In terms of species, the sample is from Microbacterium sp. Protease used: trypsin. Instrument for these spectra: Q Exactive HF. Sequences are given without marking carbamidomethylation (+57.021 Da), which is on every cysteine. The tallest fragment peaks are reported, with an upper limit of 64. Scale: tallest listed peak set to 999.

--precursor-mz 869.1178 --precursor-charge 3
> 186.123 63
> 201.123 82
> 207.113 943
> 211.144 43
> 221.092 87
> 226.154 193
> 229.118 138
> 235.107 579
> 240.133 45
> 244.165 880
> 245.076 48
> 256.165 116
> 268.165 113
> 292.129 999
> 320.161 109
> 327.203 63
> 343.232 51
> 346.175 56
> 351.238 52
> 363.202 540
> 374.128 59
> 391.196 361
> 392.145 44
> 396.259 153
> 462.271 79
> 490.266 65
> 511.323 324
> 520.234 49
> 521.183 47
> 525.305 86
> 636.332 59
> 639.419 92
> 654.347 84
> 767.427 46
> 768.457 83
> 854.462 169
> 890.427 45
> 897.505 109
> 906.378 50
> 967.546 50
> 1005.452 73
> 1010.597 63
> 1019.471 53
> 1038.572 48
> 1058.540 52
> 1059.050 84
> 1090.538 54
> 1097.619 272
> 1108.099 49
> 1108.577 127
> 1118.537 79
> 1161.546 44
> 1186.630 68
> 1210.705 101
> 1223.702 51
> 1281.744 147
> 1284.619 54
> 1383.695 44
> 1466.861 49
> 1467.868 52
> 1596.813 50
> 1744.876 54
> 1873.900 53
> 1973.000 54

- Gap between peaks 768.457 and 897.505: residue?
  A residue mass of 129.043, that of glutamate (E), matches the observed gap of 129.048.

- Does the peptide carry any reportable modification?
  No, none.

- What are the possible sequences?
  AYGVVEFDEEGKAISLEEKPAVPK
Assignment confidence: 0.99

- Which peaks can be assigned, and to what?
  244.17: y2, 343.23: y3, 511.32: y5, 256.17: y5(2+), 639.42: y6, 768.46: y7, 897.51: y8, 1010.60: y9, 1097.62: y10, 1210.71: y11, 1281.74: y12, 1466.86: y14, 1058.54: y19(2+), 235.11: b2, 292.13: b3, 391.20: b4, 490.27: b5, 226.15: y2-18, 396.26: y4-18, 854.46: y16-17(2+), 207.11: a2, 363.20: a4, 462.27: a5, 186.12: internal GK, 201.12: internal IS, 221.09: internal YG, 229.12: internal VE, 245.08: internal DE, 268.17: internal PAV, 320.16: internal YGV, 392.15: internal EFD, 521.18: internal EFDE, 1059.05: y19(2+) iso1, 1467.87: y14 iso1

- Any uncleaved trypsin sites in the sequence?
  Yes: after K12 (1 in all).

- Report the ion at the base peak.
  m/z 292.129, ion b3, the first 3 residues (AYG), charge 1+.